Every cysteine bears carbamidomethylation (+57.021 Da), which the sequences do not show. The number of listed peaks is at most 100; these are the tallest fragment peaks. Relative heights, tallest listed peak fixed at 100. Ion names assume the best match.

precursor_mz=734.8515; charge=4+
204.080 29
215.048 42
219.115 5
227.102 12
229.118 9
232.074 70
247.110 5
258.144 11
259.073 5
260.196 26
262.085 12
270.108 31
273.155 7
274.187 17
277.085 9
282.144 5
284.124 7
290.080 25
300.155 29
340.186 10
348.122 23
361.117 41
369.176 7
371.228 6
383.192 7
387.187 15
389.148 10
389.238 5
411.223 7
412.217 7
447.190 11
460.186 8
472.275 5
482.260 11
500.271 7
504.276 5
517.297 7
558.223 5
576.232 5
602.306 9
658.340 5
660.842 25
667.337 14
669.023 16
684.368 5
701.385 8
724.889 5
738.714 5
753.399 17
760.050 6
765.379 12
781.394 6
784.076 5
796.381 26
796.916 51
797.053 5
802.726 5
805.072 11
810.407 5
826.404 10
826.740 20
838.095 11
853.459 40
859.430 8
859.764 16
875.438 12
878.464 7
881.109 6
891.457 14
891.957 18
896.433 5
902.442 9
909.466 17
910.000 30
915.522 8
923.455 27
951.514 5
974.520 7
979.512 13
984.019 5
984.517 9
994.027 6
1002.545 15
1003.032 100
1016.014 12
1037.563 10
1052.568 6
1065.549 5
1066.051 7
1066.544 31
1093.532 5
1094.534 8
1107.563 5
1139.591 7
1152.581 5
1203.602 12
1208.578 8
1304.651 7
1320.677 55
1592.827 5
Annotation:
  260.20 y2
  389.24 y3
  517.30 y5
  765.38 y7
  383.19 y7++
  878.46 y8
  979.51 y9
  1066.54 y10
  1203.60 y11
  602.31 y11++
  1304.65 y12
  810.41 y15++
  923.46 y17++
  1016.01 y19++
  1065.55 y20++
  802.73 y22+++
  826.40 y23+++
  859.43 y24+++
  902.44 y25+++
  232.07 b2
  361.12 b3
  460.19 b4
  371.23 y3-H2O
  500.27 y5-NH3
  701.39 y7-CH4SO
  1002.55 y10-CH4SO
  891.46 y17-CH4SO++
  984.02 y19-CH4SO++
  204.08 a2
  282.14 internal EVA-H2O
  300.16 internal EVA
  340.19 internal PEI
  348.12 internal AEM[+15.9949]
  389.15 internal CEV
  411.22 internal PEIA
  412.22 internal GKPE
  447.19 internal VAEM[+15.9949]
  826.74 y23+++ isotope
  859.76 y24+++ isotope
  891.96 y17-CH4SO++ isotope
  984.52 y19-CH4SO++ isotope
  1066.05 y20++ isotope
Likeliest peptide: ACEVAEM[+15.9949]VGKPEIAMTHSTITM[+15.9949]GAELK
Assignment confidence: very high, 99%
Modifications: oxidation on M7 and oxidation on M22
Formula: C122H206N32O43S4
Calculated mass: 2935.3799 Da
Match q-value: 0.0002
Measured neutral mass: 2935.377 Da
Another precursor seems to contribute: TVGELLSGKPADKIEYTEVR, charge 3, m/z 735.73; its peaks: b3 258.14, y2 274.19, b4 387.19, y4 504.28, y5 667.34, y6 796.38, y7 909.47, y8 1037.56, y9 1152.58, y11 1320.68, y14 1592.83

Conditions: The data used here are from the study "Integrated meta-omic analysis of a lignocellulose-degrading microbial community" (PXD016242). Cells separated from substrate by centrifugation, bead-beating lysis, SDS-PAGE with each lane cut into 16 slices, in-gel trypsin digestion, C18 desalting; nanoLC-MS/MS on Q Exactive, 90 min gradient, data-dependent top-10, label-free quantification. Conditions of this sample: organism: SEM1b microbial consortium (Ruminiclostridium thermocellum, Coprothermobacter proteolyticus, Methanothermobacter thermautotrophicus and others); material: cells from culture; medium: spruce cellulose medium; time: 18 h. Peptides were produced with trypsin as the protease. Instrument used: Q Exactive. Fragmentation used: HCD.